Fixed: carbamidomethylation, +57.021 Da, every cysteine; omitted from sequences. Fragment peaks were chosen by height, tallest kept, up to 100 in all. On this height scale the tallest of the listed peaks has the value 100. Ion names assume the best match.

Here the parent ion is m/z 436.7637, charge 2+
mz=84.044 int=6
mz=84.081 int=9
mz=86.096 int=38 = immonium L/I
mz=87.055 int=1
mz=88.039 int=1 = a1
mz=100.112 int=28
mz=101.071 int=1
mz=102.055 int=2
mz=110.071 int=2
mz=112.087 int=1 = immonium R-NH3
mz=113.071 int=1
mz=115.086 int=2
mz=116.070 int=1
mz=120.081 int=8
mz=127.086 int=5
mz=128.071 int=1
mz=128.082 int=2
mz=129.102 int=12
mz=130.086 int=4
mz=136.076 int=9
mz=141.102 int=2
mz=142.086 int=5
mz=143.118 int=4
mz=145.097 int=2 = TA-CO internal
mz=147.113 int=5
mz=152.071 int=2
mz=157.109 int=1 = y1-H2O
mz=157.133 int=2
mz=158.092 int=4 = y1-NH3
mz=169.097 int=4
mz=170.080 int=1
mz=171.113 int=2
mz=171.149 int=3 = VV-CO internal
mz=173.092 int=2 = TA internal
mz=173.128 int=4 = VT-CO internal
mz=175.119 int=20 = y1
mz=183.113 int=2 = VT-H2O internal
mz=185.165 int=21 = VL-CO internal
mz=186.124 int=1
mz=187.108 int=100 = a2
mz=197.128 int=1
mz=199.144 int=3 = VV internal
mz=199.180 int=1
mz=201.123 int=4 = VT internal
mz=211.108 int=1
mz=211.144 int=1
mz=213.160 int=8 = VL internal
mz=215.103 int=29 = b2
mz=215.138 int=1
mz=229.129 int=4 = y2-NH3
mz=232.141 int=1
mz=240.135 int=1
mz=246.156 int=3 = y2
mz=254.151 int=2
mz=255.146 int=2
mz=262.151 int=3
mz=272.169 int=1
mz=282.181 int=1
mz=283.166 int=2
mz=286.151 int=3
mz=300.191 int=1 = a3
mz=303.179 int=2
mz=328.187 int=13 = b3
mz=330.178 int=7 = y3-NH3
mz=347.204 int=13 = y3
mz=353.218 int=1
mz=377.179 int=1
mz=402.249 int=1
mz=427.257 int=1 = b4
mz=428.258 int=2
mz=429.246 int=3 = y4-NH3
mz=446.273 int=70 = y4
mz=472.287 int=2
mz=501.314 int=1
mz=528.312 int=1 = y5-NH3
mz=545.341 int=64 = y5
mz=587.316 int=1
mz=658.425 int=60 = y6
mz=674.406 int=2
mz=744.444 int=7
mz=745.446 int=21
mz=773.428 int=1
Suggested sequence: DVLVVTAR [very strong, 99%]
Theoretical neutral mass: 871.5127 Da | Mass error: +0.1 ppm | Matched intensity: 72% | Cleavages seen: 6 of 7 | Source protein: ADP,ATP carrier protein (KIW84_058264, A0A9D5AM61) | Precursor neutral mass: 871.513 Da

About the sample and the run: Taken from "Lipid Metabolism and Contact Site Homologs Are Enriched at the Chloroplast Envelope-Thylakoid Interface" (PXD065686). The sample was prepared from Lathyrus oleraceus. Recorded for this sample: material: chloroplast membrane fraction; extract: sucrose gradient membrane fraction, in-gel tryptic digest. The digesting enzyme was trypsin. Run on Orbitrap Eclipse.